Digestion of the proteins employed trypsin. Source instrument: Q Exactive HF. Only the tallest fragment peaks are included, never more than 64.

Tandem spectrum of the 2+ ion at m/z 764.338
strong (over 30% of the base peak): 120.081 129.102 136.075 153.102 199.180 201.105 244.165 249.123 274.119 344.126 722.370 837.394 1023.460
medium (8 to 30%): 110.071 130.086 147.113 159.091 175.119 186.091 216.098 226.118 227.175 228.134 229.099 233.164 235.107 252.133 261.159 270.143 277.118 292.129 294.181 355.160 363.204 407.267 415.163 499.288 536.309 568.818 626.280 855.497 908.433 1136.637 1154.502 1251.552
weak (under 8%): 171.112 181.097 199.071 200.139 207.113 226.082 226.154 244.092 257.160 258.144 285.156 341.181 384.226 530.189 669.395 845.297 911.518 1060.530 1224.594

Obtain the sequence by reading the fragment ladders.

For the precursor at m/z 764.338 in charge state 2+, the neutral mass is 1526.661 Da.

For the y series, read from the C-terminus and start from water plus a proton (19.018):
y1 147.113: +128.095 = K
y2 294.181: +147.068 = F
y3 407.267: +113.086 = L/I
y4 536.309: +129.042 = E
y? 722.370: +186.061 = a gap that may be W, or A + D, or E + G (this step gives no order)
y? 837.394: +115.024 = possibly D
y? 908.433: +71.039 = A
y? 1023.460: +115.027 = D
y? 1154.502: +131.042 = M
y? 1251.552: +97.050 = P
How far from the last y ion to MH+? 276.12 = a gap that may be E + F (this step gives no order)

These steps get as far as <gap 276.12>PMDA<gap 115.024><gap 186.061>ELFK, leaving the gaps open. Each L may be isoleucine.

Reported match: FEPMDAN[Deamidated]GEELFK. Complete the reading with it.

Gap 276.12 -> FE (276.111)
Gap 115.024 -> N[Deamidated] (115.027)
Gap 186.061 -> GE (186.064)
The whole peptide comes to 1526.660 Da, against 1526.661 measured.

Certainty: 99%
Fragment assignments: 147.113 = y1; 294.181 = y2; 407.267 = y3; 536.309 = y4; 722.370 = y6; 837.394 = y7; 908.433 = y8; 1023.460 = y9; 1154.502 = y10; 1251.552 = y11; 626.280 = y11(2+); 277.118 = b2; 129.102 = y1-18; 130.086 = y1-17; 249.123 = a2; 244.092 = int(AN[Deamidated]G); 344.126 = int(PMD); 415.163 = int(PMDA); 530.189 = int(PMDAN[Deamidated]); 120.081 = immonium F